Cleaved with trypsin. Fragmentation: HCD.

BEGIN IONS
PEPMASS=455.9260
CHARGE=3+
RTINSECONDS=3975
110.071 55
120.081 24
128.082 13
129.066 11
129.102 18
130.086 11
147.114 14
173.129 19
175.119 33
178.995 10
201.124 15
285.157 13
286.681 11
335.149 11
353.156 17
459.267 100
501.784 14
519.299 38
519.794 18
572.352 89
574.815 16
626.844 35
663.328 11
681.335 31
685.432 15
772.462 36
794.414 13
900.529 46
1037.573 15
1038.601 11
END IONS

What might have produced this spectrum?
* ISQHQSLLGNIR | 99%

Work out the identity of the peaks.
110.071 imm(H) | 173.129 a2 | 175.119 y1 | 201.124 b2 | 285.157 int. LGN | 286.681 y5++ | 335.149 int. SQH-H2O | 353.156 int. SQH | 459.267 y4 | 519.299 y9++ | 572.352 y5 | 574.815 y10-NH3++ | 626.844 y11++ | 663.328 b6-H2O | 681.335 b6 | 685.432 y6 | 772.462 y7 | 794.414 b7 | 900.529 y8 | 1037.573 y9

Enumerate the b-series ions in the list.
b2, b6 and b7.

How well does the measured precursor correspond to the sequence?
theoretical_mz=455.9248; error=+2.7 ppm.

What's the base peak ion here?
m/z 459.267 corresponds to y4, i.e. the last 4 residues (GNIR), charge 1+.